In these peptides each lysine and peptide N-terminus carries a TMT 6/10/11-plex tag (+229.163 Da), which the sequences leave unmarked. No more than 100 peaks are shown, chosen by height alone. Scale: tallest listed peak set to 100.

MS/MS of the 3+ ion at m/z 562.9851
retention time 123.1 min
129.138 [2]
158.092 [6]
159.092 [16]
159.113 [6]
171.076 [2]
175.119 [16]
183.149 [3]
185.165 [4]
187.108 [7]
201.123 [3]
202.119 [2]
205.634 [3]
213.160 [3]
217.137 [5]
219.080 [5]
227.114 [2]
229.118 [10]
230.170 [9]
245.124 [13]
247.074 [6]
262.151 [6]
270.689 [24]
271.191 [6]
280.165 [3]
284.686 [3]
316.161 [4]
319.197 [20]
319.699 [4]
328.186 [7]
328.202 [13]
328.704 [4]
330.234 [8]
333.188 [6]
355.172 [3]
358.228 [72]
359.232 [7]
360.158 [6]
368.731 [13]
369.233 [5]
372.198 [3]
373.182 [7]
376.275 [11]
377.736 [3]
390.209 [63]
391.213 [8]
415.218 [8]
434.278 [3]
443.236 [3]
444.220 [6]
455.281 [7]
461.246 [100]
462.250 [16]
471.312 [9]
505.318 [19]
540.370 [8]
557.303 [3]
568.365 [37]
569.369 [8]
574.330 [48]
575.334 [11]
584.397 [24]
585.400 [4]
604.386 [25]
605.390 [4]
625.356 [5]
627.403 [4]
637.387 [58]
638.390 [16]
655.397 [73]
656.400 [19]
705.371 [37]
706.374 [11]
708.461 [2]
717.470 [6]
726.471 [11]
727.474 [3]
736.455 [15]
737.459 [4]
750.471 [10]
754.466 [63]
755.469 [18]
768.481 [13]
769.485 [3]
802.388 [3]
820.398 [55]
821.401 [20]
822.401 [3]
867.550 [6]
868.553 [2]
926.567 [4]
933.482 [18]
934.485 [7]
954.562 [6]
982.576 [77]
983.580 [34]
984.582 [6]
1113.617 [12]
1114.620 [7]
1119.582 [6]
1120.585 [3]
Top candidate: QPISVLDMLAGASR
Probability correct: 99%
Runners-up: nothing close
Mods: only the fixed ones; Precursor error: -0.2 ppm; Intensity explained: 80%; Bond coverage: 13 of 13; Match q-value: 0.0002; Organism: Drosophila melanogaster; Neutral mass: 1685.933 Da; Order taken from the database: none
Ions assigned:
129.138: reporter
158.092: y1-17
159.113: int. SV-28
175.119: y1
185.165: int. VL-28
187.108: int. SV
201.123: int. IS
213.160: int. VL
219.080: int. DM-28
229.118: int. LD
230.170: whole tag
245.124: y2-17
247.074: int. DM
262.151: y2
316.161: y3-17
328.186: int. VLD
330.234: a1
333.188: y3
358.228: b1
359.232: b1 iso1
360.158: int. LDM
372.198: y4-18
373.182: y4-17
390.209: y4
391.213: y4 iso1
415.218: int. SVLD
443.236: y5-18
444.220: y5-17
455.281: b2
461.246: y5
462.250: y5 iso1
540.370: a3
568.365: b3
569.369: b3 iso1
574.330: y6
575.334: y6 iso1
625.356: int. PISVLD
627.403: a4
637.387: b4-18
638.390: b4-18 iso1
655.397: b4
656.400: b4 iso1
705.371: y7
706.374: y7 iso1
726.471: a5
727.474: a5 iso1
736.455: b5-18
737.459: b5-18 iso1
754.466: b5
755.469: b5 iso1
802.388: y8-18
820.398: y8
821.401: y8 iso1
822.401: y8 iso2
867.550: b6
868.553: b6 iso1
933.482: y9
934.485: y9 iso1
982.576: b7
983.580: b7 iso1
984.582: b7 iso2
1113.617: b8
1114.620: b8 iso1
1119.582: y11
1120.585: y11 iso1

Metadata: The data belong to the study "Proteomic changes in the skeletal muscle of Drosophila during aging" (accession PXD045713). Organism: Drosophila melanogaster. Conditions of this sample: run type: fraction series; strain: w1118; material: thorax (skeletal muscle), male; mixed conditions: age 1 week and 8 weeks; fraction: 12. The proteins underwent trypsin digestion. MS2 spectra: HCD, acquired on Orbitrap Fusion.